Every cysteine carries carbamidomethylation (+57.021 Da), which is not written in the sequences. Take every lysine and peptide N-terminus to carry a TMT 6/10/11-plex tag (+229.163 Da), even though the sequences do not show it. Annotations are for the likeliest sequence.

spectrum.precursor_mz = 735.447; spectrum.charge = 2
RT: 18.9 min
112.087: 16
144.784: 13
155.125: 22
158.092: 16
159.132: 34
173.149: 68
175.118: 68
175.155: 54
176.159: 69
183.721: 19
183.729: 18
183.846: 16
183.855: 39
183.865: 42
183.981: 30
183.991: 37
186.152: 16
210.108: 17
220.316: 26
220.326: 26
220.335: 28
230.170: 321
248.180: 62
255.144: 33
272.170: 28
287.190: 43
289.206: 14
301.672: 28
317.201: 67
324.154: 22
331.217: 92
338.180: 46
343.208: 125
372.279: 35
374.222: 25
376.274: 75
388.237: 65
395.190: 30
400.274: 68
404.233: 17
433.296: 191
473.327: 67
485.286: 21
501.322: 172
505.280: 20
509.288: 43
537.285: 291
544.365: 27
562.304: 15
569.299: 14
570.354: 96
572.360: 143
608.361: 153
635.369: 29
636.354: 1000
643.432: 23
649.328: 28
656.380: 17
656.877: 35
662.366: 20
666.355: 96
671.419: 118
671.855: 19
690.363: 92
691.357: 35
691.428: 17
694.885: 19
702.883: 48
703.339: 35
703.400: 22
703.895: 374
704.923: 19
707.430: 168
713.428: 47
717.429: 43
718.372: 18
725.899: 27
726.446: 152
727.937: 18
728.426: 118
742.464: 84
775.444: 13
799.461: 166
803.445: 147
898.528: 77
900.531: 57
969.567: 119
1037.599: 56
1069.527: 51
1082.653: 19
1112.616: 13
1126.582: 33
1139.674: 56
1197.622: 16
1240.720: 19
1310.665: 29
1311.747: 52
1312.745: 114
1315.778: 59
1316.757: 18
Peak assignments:
- 376.274: y1
- 433.296: y2
- 570.354: y3
- 728.426: y5
- 799.461: y6
- 898.528: y7
- 969.567: y8
- 485.286: y8++
- 1082.653: y9
- 1139.674: y10
- 331.217: b1
- 388.237: b2
- 501.322: b3
- 572.360: b4
- 742.464: b6
- 900.531: b8
- 1037.599: b9
- 473.327: a3
- 544.365: a4
- 230.170: whole tag
Peptide candidates: {"TGIAVAGTHGK": "99%"}
Chemical formula: C59[13C]8H114N16[15N]2O18
Calculated monoisotopic mass: 1468.8768 Da
Cleavages seen: 9 of 10
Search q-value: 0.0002
Observed mass: 1468.879 Da
Residues whose order the peaks leave open: G7-T8
Further peaks fit a co-eluting peptide: SSTGQLPPEAPR, charge 2, m/z 734.90; its peaks: y1 175.118, y2 272.170, y3 343.208, b2 404.233, b3 505.280, b4 562.304, y5 569.299, y6 666.355, b5 690.363, b6 803.445, b10 1197.622

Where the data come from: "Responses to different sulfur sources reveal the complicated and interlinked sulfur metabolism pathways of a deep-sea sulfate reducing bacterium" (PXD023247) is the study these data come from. Sample species: Oceanidesulfovibrio marinus. Conditions of this sample: run type: fraction series; strain: CS1; material: cells. enzyme=trypsin. Fragmentation by HCD; spectra measured on Q Exactive Plus.